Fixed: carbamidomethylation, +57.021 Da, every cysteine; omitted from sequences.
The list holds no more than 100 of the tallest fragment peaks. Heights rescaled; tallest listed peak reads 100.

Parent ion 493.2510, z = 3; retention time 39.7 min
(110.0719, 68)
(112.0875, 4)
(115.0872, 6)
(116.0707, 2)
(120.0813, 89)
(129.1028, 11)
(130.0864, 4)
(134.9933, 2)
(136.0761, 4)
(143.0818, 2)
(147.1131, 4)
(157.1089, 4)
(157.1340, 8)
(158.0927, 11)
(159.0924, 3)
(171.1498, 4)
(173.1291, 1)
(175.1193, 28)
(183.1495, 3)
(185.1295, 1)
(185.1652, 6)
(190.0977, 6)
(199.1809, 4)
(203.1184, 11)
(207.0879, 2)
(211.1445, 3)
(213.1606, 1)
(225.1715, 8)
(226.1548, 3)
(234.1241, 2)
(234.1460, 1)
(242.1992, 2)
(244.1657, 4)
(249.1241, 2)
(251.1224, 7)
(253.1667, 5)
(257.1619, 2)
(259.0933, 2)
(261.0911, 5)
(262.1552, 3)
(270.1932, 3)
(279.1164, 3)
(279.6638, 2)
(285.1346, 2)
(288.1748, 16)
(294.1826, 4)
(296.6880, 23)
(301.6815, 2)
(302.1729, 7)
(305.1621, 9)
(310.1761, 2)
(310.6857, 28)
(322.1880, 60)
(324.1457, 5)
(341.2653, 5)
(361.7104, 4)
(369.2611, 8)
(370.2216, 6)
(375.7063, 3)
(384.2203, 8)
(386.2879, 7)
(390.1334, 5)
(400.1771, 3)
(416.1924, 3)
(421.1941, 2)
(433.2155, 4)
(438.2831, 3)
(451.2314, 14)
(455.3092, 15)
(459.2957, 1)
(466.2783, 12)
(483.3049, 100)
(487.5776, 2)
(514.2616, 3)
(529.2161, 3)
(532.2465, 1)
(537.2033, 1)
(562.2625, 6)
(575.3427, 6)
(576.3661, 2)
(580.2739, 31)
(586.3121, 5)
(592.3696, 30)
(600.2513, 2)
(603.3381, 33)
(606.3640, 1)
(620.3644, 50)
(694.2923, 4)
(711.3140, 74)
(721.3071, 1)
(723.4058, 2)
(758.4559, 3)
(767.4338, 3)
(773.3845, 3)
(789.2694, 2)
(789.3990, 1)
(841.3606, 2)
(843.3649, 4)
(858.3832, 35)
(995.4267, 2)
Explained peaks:
y1 +R: 175.1193
y2 +F: 322.1880
y3 +E: 451.2314
y4 +E: 580.2739
y5 +M: 711.3140
y6 +F: 858.3832
b2 +RL: 270.1932
b3 +V: 369.2611
b4 +N: 483.3049
b5 +H: 620.3644
b5^2+: 310.6857
b6 +F: 767.4338
b6^2+: 384.2203
b8^2+ +ME: 514.2616
y1-18: 157.1089
y1-17: 158.0927
y2-17: 305.1621
y3-18: 433.2155
y4-18: 562.2625
y5-17: 694.2923
y6-17: 841.3606
b2-17: 253.1667
b4-17: 466.2783
b5-17: 603.3381
b5-18^2+: 301.6815
b5-17^2+: 302.1729
b6-17^2+: 375.7063
a2: 242.1992
a3: 341.2653
a4: 455.3092
a5: 592.3696
prec-17^3+: 487.5776
internal LV-28: 185.1652
internal LV: 213.1606
internal FM-28: 251.1224
internal EE: 259.0933
internal ME: 261.0911
internal FM: 279.1164
internal HF: 285.1346
internal MEE: 390.1334
internal FMEE: 537.2033
immonium H: 110.0719
immonium R-17: 112.0875
immonium F: 120.0813
Rank 1: RLVNHFMEEFR
Estimated confidence: secure, 99%
Precursor mass error: +1.1 ppm
Share of listed intensity explained: 78%
Bond coverage: 9 of 10
Observed mass: 1476.731 Da

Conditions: The sample derives from Homo sapiens. Note that fragmentation was by HCD.